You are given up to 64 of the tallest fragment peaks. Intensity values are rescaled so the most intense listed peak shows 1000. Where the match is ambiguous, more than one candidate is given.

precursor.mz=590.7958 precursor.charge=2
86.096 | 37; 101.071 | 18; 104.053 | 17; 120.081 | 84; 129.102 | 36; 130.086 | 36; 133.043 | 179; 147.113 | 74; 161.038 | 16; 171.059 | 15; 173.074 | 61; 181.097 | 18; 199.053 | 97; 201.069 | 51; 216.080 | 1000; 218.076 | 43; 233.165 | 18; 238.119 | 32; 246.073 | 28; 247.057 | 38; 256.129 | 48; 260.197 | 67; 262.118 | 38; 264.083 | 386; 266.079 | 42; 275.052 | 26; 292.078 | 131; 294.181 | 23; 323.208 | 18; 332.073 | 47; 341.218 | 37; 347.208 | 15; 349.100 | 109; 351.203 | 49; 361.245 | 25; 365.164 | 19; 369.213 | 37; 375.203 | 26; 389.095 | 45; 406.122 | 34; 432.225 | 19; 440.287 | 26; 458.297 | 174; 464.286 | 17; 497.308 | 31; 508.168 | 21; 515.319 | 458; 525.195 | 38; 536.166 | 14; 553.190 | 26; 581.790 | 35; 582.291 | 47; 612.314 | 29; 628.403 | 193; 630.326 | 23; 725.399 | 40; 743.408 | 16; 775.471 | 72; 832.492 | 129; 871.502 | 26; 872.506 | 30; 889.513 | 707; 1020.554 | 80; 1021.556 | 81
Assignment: C[Carbamidomethyl]MGGFIGPTIK
Match confidence: 99%
PTMs: carbamidomethylation on C1
Formula: C52H85N13O14S2
Monoisotopic mass: 1179.5780 Da
Share of listed intensity explained: 65%
Bond coverage: 10 of 10
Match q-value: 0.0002
Protein: Uncharacterized protein (CTM62_04450, A0A2D3M3Q3)
Organism: Prevotella intermedia
Neutral mass: 1179.577 Da
Interpreted peaks:
147.11	y1
260.20	y2
361.25	y3
458.30	y4
515.32	y5
628.40	y6
775.47	y7
832.49	y8
889.51	y9
1020.55	y10
292.08	b2
349.10	b3
406.12	b4
553.19	b5
129.10	y1-H2O
130.09	y1-NH3
440.29	y4-H2O
497.31	y5-H2O
871.50	y9-H2O
133.04	a1
264.08	a2
525.20	a5
581.79	p-H2O(2+)
238.12	int(GPT-H2O)
256.13	int(GPT)
262.12	int(GGF)
369.21	int(IGPT)
375.20	int(GGFI)
86.10	Imm-L/I
104.05	Imm-M
120.08	Imm-F
582.29	p-H2O(2+)+i
1021.56	y10+i

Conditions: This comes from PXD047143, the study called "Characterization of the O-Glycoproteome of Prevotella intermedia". Sample origin: Prevotella intermedia ATCC 25611 = DSM 20706. Experimental condition: strain: ATCC 25611. Digestion: trypsin. Instrument of acquisition: Orbitrap Fusion Lumos.